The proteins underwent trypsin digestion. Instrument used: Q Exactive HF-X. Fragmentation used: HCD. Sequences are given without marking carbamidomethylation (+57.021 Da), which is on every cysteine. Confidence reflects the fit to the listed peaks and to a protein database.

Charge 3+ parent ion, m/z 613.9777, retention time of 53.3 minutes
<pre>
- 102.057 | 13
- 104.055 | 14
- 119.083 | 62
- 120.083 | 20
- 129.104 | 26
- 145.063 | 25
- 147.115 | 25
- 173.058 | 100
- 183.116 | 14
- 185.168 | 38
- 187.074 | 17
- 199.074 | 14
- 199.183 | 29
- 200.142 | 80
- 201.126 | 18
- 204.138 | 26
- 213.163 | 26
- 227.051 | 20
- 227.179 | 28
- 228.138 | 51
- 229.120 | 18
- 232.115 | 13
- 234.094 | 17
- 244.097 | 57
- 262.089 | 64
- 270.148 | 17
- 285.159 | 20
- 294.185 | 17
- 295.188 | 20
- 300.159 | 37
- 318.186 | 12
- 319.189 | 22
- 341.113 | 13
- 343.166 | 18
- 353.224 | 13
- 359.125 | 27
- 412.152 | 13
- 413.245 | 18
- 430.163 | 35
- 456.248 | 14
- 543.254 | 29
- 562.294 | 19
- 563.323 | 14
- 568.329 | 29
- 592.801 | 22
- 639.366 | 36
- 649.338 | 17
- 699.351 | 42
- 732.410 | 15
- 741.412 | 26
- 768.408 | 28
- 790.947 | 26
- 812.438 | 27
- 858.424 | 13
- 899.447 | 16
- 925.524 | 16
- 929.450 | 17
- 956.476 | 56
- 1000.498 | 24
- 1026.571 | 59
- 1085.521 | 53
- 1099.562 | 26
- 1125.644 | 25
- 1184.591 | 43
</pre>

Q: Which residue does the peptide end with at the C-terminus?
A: Lysine, K.

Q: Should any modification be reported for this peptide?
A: The answer is no.

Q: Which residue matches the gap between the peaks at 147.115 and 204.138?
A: The residue matching the gap of 57.023 is glycine (G), residue mass 57.021.

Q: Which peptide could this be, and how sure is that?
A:
- DGADAIIVEGMEAGGHIGK	99%

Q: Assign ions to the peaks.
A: {"102.06": "immonium E", "104.06": "immonium M", "129.10": "y1-18", "145.06": "a2", "147.12": "y1", "173.06": "b2", "204.14": "y2", "244.10": "b3", "300.16": "int DAI", "341.11": "b4-18", "359.13": "b4", "412.15": "b5-18", "413.25": "int DAII", "430.16": "b5", "543.25": "b6", "568.33": "y6", "592.80": "y12^2", "639.37": "y7", "649.34": "y13^2", "768.41": "y8", "899.45": "y9", "956.48": "y10", "1085.52": "y11", "1184.59": "y12"}

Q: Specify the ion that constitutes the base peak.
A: Peak m/z 173.058 -> b2: the first 2 residues (DG), charge 1+.

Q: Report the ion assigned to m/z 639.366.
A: mz=639.366; ion=y7; description=the last 7 residues (AGGHIGK), charge 1+

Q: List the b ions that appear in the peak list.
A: b2, b3, b4, b5 and b6.

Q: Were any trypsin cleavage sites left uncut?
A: Count: 0.